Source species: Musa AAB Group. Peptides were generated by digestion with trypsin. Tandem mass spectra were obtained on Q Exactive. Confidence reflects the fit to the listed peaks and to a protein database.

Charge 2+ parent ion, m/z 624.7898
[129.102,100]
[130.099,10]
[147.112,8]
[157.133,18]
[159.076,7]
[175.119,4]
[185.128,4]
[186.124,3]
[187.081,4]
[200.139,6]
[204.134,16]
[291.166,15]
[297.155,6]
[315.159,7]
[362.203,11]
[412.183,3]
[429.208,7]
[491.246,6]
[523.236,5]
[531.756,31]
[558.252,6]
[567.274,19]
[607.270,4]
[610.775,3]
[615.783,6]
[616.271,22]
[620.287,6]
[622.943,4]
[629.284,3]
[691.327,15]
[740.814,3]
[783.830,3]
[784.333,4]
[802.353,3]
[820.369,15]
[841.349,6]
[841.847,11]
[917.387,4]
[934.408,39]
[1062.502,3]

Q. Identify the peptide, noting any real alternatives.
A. DAKNEAEEASGK
Estimated confidence: confident, 99%

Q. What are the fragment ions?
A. y1-H2O = 129.102, y1 = 147.112, a2 = 159.076, y2-H2O = 186.124, int(AK) = 200.139, y2 = 204.134, y3 = 291.166, b3-H2O = 297.155, y4 = 362.203, b4-NH3 = 412.183, b4 = 429.208, y5 = 491.246, y10 2+ = 531.756, b5 = 558.252, y11 2+ = 567.274, parent-H2O 2+ = 615.783, parent-NH3 2+ = 616.271, y6 = 620.287, b6 = 629.284, y7 = 691.327, y8-H2O = 802.353, y8 = 820.369, y9-NH3 = 917.387, y9 = 934.408, y10 = 1062.502

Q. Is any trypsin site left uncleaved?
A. 1 skipped, after K3.

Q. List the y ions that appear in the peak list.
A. y1, y2, y3, y4, y5, y6, y7, y8, y9, y10 and y11.